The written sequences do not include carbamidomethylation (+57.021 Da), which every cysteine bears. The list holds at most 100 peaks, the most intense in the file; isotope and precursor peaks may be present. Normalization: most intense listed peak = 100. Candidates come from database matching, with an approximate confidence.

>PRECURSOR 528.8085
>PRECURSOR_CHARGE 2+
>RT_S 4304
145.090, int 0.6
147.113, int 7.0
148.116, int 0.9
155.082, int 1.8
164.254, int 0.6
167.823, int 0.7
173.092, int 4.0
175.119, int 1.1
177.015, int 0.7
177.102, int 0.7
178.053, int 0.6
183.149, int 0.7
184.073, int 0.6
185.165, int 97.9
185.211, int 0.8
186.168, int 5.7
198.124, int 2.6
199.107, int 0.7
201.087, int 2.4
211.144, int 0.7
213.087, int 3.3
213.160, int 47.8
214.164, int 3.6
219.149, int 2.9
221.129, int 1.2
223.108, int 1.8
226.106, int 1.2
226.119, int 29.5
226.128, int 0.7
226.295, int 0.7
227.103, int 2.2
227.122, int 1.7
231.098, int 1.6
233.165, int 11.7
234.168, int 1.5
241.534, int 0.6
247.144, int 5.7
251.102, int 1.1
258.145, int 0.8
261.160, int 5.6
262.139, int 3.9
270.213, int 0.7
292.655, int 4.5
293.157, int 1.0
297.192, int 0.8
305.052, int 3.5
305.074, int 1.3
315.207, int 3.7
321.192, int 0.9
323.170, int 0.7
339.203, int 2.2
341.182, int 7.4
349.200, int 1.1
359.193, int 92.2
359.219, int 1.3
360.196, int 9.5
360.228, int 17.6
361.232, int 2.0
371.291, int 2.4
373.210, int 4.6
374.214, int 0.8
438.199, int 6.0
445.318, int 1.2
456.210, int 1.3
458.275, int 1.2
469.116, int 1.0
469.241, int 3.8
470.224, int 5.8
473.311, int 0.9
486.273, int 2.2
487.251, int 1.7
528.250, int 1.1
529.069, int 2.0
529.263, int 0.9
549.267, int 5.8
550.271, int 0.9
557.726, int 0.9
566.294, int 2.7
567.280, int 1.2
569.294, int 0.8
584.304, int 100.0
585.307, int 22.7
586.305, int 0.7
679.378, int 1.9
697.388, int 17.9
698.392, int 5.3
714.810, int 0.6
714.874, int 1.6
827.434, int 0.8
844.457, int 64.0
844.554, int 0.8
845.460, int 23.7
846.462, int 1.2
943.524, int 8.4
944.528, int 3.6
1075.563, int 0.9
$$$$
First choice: IVFLPQPDK, 99%
Mods: none | Chemical formula: C51H81N11O13 | Calculated monoisotopic mass: 1055.6015 Da | Protein: Prostaglandin-H2 D-isomerase (Ptgds, O09114) | Species: Mus musculus | Observed mass: 1055.602 Da | Peptide ends: one end was not made by the enzyme
Fragment assignments: y1 (147.113), y2 (262.139), y3 (359.193), y4 (487.251), y5 (584.304), y5++ (292.655), y6 (697.388), y6++ (349.200), y7 (844.457), y8 (943.524), b2 (213.160), b3 (360.228), b4 (473.311), y3-H2O (341.182), y4-H2O (469.241), y4-NH3 (470.224), y5-H2O (566.294), y5-NH3 (567.280), y6-H2O (679.378), y7-NH3 (827.434), a2 (185.165), a4 (445.318), internal-LP-CO (183.149), internal-PQ-CO (198.124), internal-LP (211.144), internal-PD (213.087), internal-VF-CO (219.149), internal-PQ (226.119), internal-FL-CO (233.165), internal-VF (247.144), internal-FL (261.160), internal-PQP (323.170), internal-LPQ (339.203), internal-PQPD (438.199), internal-FLPQ (486.273), y1 M+1 (148.116), a2 M+1 (186.168), b2 M+1 (214.164), internal-FL-CO M+1 (234.168), y5++ M+1 (293.157), y3 M+1 (360.196), b3 M+1 (361.232), y5 M+1 (585.307), y5 M+2 (586.305), y6 M+1 (698.392), y7 M+1 (845.460), y7 M+2 (846.462), y8 M+1 (944.528)

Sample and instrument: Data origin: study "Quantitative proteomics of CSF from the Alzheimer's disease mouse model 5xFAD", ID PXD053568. This one is from Mus musculus. Experimental condition: material: cerebrospinal fluid. The digest was prepared with trypsin. Fragmentation: HCD; instrument: Q Exactive HF.